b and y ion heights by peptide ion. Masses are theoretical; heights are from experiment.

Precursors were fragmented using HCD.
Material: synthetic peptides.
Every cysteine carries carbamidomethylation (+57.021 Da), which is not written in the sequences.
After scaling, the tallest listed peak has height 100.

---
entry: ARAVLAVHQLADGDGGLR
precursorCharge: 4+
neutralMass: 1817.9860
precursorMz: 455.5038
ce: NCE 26
masses: [473.783,530.325,402.246,623.357,565.843,345.224,288.203,175.119,517.273,651.867,398.251,574.294,409.753,689.321,681.441,259.140,511.335,709.381,201.627,818.500,173.116,144.605]
heights: [100,76,74,42,33,27,26,25,22,21,21,18,16,16,11,11,9,8,7,7,2,2]
assignment: ["b9 2+","b10 2+","y4","b12 2+","b11 2+","y3","y2","y1","y5","b13 2+","b4","y6","b8 2+","y7","b7","y5 2+","b5","b14 2+","y4 2+","b8","y3 2+","y2 2+"]

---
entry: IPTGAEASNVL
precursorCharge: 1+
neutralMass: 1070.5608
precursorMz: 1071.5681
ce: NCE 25
masses: [940.473,841.405,640.330,569.293,958.484,727.362,440.250,861.431,632.325,760.384,211.144,312.192,503.282,369.213]
heights: [100,27,26,21,21,15,7,3,3,2,2,1,1,1]
assignment: ["b10","b9","b7","b6","y10","b8","b5","y9","y6","y8","b2","b3","y5","b4"]

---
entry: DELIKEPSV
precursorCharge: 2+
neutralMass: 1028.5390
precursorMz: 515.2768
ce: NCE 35
masses: [245.077,302.171,559.309,358.161,672.393,205.118,118.086,728.383,785.477,431.214,471.245,912.467,393.242,599.340,825.435,336.700]
heights: [100,57,34,27,25,16,11,10,10,9,5,2,1,1,1,1]
assignment: ["b2","y3","y5","b3","y6","y2","y1","b6","y7","y4","b4","b8","y7 2+","b5","b7","y6 2+"]

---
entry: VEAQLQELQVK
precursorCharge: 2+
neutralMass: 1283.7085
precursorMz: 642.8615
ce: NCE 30
masses: [229.118,857.509,1056.605,744.425,616.366,985.568,300.155,487.324,374.240,246.181,147.113,428.214,1185.647,541.298,528.806,493.287,911.483,798.399]
heights: [100,92,84,67,33,30,21,20,18,16,15,13,11,9,8,5,4,2]
assignment: ["b2","y7","y9","y6","y5","y8","b3","y4","y3","y2","y1","b4","y10","b5","y9 2+","y8 2+","b8","b7"]

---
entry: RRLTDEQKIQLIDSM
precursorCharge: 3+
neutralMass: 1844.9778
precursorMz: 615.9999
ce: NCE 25
masses: [691.399,747.941,805.455,237.090,321.688,634.857,150.058,848.971,570.828,514.286,352.117,386.209,642.368,706.344,1204.624]
heights: [100,85,71,42,40,33,32,24,21,17,16,11,8,7,6]
assignment: ["b11 2+","b12 2+","b13 2+","y2","b5 2+","b10 2+","y1","b14 2+","b9 2+","b8 2+","y3","b6 2+","b5","y6","y10"]

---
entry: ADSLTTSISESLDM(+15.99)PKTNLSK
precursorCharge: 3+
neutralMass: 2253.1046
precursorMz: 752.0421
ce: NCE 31
masses: [934.469,274.103,733.364,883.946,833.422,787.467,187.071,789.906,234.145,1049.530,625.326,1465.720,1249.646,147.113,689.848,562.320,488.235,1162.614,525.268,1034.528,461.272,387.187,581.810,991.012,1378.688,876.431,347.229,467.755,394.237]
heights: [100,84,79,66,62,58,45,42,34,31,22,21,20,20,19,17,16,12,11,11,10,10,9,9,8,7,7,5,4]
assignment: ["y17 2+","b3","y13 2+","y16 2+","y15 2+","y7","b2","y14 2+","y2","y9","y11 2+","y13","y11","y1","y12 2+","y5","b5","y10","y9 2+","y19 2+","y4","b4","y10 2+","y18 2+","y12","b9","y3","y8 2+","y7 2+"]

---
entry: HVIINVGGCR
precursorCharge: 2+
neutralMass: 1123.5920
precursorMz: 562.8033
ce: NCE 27
masses: [888.472,237.135,775.388,987.540,662.304,350.219,449.193,463.303,548.261,676.414,577.346,392.171,175.119,733.436]
heights: [100,56,27,19,14,14,7,5,4,3,2,1,1,1]
assignment: ["y8","b2","y7","y9","y6","b3","y4","b4","y5","b6","b5","y3","y1","b7"]

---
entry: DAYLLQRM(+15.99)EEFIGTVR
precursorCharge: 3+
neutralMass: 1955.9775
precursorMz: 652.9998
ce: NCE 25
masses: [747.890,804.432,691.348,350.135,432.257,885.964,463.219,692.409,545.341,627.319,633.295,187.071,706.829,821.452,576.303,1265.583,950.494,568.774,1412.651,375.235,1136.541,1007.498,704.361,860.462,175.119,1097.530,273.174,504.253,274.187,430.735]
heights: [100,78,61,57,49,38,35,25,21,21,17,15,12,11,10,9,7,5,2,2,2,2,2,2,2,1,1,1,1,1]
assignment: ["y12 2+","y13 2+","y11 2+","b3","y4","y14 2+","b4","y6","y5","y10 2+","b10 2+","b2","b11 2+","y7","b5","b10","y8","b9 2+","b11","y3","b9","b8","b6","b7","y1","y9","y5 2+","b8 2+","y2","b7 2+"]

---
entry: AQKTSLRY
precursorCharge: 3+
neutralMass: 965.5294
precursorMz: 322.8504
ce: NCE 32
masses: [639.346,538.298,338.182,451.266,767.441,182.081,200.103,384.224]
heights: [100,61,29,27,6,4,3,1]
assignment: ["y5","y4","y2","y3","y6","y1","b2","y6 2+"]

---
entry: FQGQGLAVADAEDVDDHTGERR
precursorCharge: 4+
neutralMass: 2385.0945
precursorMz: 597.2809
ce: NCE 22
masses: [793.346,757.827,702.357,664.795,700.313,529.233,600.274,842.880,878.398,631.320,562.256,704.330,801.425,276.134,518.236,585.935,505.554,467.211,542.760,755.391,872.462,493.226,461.214,443.532]
heights: [100,93,56,39,28,27,23,22,20,20,20,17,15,12,9,8,8,8,7,6,4,4,3,3]
assignment: ["y14 2+","y13 2+","b7","y11 2+","y12 2+","y14 3+","y10 2+","y15 2+","y16 2+","b6","y15 3+","y20 3+","b8","b2","b5","y16 3+","y13 3+","y12 3+","y9 2+","y6","b9","y8 2+","b4","y11 3+"]

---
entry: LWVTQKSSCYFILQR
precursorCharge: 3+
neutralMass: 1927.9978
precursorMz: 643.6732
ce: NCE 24
masses: [815.424,765.890,300.171,908.464,416.262,529.346,676.414,715.366,757.379,175.119,651.337,399.239,1173.572,700.837,303.178]
heights: [100,47,35,12,11,11,10,6,4,4,3,3,3,2,2]
assignment: ["y13 2+","y12 2+","b2","y14 2+","y3","y4","y5","y11 2+","b12 2+","y1","y10 2+","b3","y9","b11 2+","y2"]

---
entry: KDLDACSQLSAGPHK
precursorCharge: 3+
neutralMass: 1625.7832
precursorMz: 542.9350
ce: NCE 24
masses: [543.277,542.764,596.315,709.399,918.399,509.283,438.246,703.308,749.851,355.203,740.846,298.661,459.703,147.113,578.282,516.245,790.340,559.761,472.240,462.749,635.796,692.338,924.490,395.674,672.317,352.158,419.233,595.280,381.224,1031.483,244.129,837.458,357.213]
heights: [100,16,14,7,5,4,4,3,3,2,2,2,2,2,2,2,1,1,1,1,1,1,1,1,1,1,1,1,1,1,1,1,1]
assignment: ["b5","y10 2+","y6","y7","b8","y5","y4","b6","y14 2+","y7 2+","b14 2+","y6 2+","b8 2+","y1","y11 2+","b9 2+","b7","b10 2+","b4","y9 2+","y12 2+","y13 2+","y9","b7 2+","b13 2+","b6 2+","y8 2+","b11 2+","y3","b9","b2","y8","b3"]

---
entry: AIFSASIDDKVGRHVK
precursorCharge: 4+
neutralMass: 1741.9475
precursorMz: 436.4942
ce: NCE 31
masses: [706.386,662.870,627.352,147.113,185.128,527.294,469.780,583.836,596.363,695.431,412.267,823.526,246.181,1053.580,442.249,938.553,520.283,418.570,471.260,383.240,454.245,419.229,332.197,539.341,779.920,348.219,389.560,313.523]
heights: [100,90,70,37,36,30,25,22,18,16,15,13,9,8,7,6,5,5,5,5,4,3,3,2,2,2,2,2]
assignment: ["y13 2+","y12 2+","y11 2+","y1","b2","y9 2+","y8 2+","y10 2+","y5","y6","y7 2+","y7","y2","y9","y12 3+","y8","y14 3+","y11 3+","y13 3+","y3","b13 3+","b4","b3","y4","y14 2+","y6 2+","y10 3+","y8 3+"]